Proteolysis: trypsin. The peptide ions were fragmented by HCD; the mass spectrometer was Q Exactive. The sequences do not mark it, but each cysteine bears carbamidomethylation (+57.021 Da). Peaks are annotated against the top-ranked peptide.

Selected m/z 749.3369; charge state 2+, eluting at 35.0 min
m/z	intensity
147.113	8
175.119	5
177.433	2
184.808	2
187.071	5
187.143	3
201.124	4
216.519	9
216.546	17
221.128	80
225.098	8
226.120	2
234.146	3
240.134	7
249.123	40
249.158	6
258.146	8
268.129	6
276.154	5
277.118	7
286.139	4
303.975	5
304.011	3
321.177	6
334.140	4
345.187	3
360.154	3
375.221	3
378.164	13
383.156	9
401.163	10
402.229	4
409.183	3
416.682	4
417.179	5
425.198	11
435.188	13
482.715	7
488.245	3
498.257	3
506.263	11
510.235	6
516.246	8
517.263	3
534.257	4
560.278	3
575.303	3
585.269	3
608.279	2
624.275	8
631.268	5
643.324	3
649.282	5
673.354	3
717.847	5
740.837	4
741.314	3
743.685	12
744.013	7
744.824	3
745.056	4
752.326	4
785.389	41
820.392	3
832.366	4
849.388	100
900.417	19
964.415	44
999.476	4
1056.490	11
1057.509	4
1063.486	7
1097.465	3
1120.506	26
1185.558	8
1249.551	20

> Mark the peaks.
y1 +R: 175.119
y3 +SM(ox): 409.183
y4 +T: 510.235
y5 +N: 624.275
y7 +PQ: 849.388
y7++: 425.198
y8 +D: 964.415
y8++: 482.715
y9 +V: 1063.486
y10 +G: 1120.506
y11 +E: 1249.551
b2 +TF: 249.123
b3 +E: 378.164
b4 +G: 435.188
b5 +V: 534.257
b6 +D: 649.282
y3-CH4SO: 345.187
y5-CH4SO: 560.278
y7-CH4SO: 785.389
y7-NH3: 832.366
y7-NH3++: 416.682
y8-CH4SO: 900.417
y11-CH4SO: 1185.558
b3-H2O: 360.154
b4-H2O: 417.179
b5-H2O: 516.246
b6-H2O: 631.268
a2: 221.128
a5: 506.263
internal-EG: 187.071
internal-PQ: 226.120
internal-EGV-H2O: 268.129
internal-FE: 277.118
internal-EGV: 286.139
internal-FEG: 334.140

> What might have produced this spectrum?
TFEGVDPQNTSM(ox)R - confident

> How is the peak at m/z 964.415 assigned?
mz=964.415; ion=y8; description=the last 8 residues (DPQNTSMR), charge 1+

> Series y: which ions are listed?
y1, y3, y4, y5, y7, y8, y9, y10 and y11.